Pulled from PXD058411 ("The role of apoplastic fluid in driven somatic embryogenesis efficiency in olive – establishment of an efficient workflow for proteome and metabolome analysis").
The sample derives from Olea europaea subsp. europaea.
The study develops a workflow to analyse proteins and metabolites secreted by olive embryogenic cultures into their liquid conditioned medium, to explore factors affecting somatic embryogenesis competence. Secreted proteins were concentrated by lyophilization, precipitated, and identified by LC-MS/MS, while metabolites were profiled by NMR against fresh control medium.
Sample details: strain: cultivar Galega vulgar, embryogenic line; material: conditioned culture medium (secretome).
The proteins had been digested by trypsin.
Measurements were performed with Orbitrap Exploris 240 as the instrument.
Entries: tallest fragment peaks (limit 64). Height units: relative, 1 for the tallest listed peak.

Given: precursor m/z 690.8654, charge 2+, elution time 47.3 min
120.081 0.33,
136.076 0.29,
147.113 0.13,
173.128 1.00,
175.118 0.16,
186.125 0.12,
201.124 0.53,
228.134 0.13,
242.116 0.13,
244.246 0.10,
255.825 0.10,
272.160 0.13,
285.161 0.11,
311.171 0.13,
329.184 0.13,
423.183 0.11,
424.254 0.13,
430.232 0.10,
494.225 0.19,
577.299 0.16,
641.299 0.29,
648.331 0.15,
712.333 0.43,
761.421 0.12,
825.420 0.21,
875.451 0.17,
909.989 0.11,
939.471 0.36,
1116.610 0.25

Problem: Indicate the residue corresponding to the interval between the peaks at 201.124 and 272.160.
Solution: Gap of 71.036 observed, consistent with residue mass 71.037 for alanine (A).

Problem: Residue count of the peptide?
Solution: Length: 13 residues.

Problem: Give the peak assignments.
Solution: 147.113 is y1 +K; 494.225 is y4 +AM(+15.99)E; 641.299 is y5 +F; 712.333 is y6 +A; 825.420 is y7 +L; 939.471 is y8 +N; 201.124 is b2 +SL; 272.160 is b3 +A; 329.184 is b4 +G; 430.232 is y4-CH4SO; 577.299 is y5-CH4SO; 761.421 is y7-CH4SO; 1116.610 is y11-CH4SO; 311.171 is b4-H2O; 424.254 is b5-H2O; 173.128 is a2; 228.134 is internal LN; 120.081 is F immonium

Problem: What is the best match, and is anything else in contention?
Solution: {"SLAGLNLAFAM(+15.99)EK": "99%"}